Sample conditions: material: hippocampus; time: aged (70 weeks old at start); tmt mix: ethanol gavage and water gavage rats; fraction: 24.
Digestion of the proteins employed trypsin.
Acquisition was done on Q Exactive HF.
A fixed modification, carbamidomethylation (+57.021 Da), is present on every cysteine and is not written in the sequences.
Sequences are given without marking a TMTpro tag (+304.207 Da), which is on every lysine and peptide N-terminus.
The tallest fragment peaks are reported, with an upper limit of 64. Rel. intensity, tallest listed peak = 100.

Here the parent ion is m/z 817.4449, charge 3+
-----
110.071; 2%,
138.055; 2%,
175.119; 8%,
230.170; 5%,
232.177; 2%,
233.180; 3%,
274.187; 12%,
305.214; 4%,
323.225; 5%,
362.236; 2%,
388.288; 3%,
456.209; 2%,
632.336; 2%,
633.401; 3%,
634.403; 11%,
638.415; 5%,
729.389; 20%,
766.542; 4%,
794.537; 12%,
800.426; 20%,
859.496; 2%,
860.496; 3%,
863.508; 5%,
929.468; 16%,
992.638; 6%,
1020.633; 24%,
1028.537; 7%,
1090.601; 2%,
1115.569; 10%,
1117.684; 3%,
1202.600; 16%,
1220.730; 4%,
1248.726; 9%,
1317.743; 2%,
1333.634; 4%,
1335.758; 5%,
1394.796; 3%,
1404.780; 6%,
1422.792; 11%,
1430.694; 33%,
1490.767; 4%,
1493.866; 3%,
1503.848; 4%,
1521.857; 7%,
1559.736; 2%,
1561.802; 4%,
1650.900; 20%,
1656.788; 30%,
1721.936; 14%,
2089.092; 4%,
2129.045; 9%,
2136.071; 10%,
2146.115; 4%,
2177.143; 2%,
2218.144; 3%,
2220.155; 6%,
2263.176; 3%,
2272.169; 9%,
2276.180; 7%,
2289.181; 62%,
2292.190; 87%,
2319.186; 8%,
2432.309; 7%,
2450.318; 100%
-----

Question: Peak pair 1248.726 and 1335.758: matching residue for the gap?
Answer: Here the gap is 87.032, a match for serine (S) with its residue mass of 87.032.

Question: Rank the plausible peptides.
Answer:
1. GKPEPMSSVEAPSAAEVR, secure

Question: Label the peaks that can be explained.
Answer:
  175.12 y1
  274.19 y2
  305.21 intact tag
  362.24 b1
  456.21 int. PSAAE
  632.34 y6
  729.39 y7
  766.54 a2
  794.54 b2
  800.43 y8
  929.47 y9
  992.64 a4
  1020.63 b4
  1028.54 y10
  1115.57 y11
  1117.68 b5
  1202.60 y12
  1220.73 a6
  1248.73 b6
  1317.74 b7-H2O
  1333.63 y13
  1335.76 b7
  1394.80 a8
  1404.78 b8-H2O
  1422.79 b8
  1430.69 y14
  1493.87 a9
  1503.85 b9-H2O
  1521.86 b9
  1559.74 y15
  1650.90 b10
  1656.79 y16
  1721.94 b11
  2089.09 y17
  2177.14 b16
  2450.32 parent

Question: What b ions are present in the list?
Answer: b1, b2, b4, b5, b6, b7, b8, b9, b10, b11 and b16.

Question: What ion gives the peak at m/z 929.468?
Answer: The peak at m/z 929.468 is the ion y9, which here means the last 9 residues (EAPSAAEVR), charge 1+.